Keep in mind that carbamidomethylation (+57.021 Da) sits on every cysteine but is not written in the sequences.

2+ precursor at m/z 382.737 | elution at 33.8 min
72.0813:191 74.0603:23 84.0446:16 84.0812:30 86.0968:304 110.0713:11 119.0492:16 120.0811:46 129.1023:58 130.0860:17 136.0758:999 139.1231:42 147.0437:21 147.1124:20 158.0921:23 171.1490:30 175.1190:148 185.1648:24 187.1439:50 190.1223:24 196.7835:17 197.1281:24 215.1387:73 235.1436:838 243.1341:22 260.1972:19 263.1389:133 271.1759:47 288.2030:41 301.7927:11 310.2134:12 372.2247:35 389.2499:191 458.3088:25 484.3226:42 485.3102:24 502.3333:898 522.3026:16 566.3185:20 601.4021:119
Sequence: YVLKGGK
Probability correct: 98%
PTMs: none; Molecular formula: C36H61N9O9; Calculated monoisotopic mass: 763.4592 Da; Cleavages seen: 4 of 6; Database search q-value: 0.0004; Protein: Uncharacterized protein (SMACR_07130, A0A8S8ZTQ5); Residues: 224-230; Measured neutral mass: 763.459 Da; Residues the ladder does not order: K4-G6
Fragment ions:
72.0813 191 immonium V
74.0603 23 none
84.0446 16 none
84.0812 30 immonium K-NH3
86.0968 304 immonium L/I
110.0713 11 none
119.0492 16 none
120.0811 46 none
129.1023 58 y1-H2O
130.0860 17 y1-NH3
136.0758 999 immonium Y
139.1231 42 none
147.0437 21 none
147.1124 20 y1
158.0921 23 none
171.1490 30 none
175.1190 148 none
185.1648 24 none
187.1439 50 none
190.1223 24 none
196.7835 17 none
197.1281 24 none
215.1387 73 none
235.1436 838 a2
243.1341 22 none
260.1972 19 none
263.1389 133 b2
271.1759 47 none
288.2030 41 none
301.7927 11 none
310.2134 12 none
372.2247 35 y4-NH3
389.2499 191 y4
458.3088 25 none
484.3226 42 none
485.3102 24 y5-NH3
502.3333 898 y5
522.3026 16 none
566.3185 20 none
601.4021 119 y6

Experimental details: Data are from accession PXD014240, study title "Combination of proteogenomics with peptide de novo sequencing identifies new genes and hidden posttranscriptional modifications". The biological material was derived from Sordaria macrospora. Sample details: strain: R19027 (wild type); genotype: wild type; genome: PRJNA391581; material: mycelium; time: 7 days; medium: BMM liquid medium; method: trypsin digestion, pH 8. The digest was prepared with trypsin.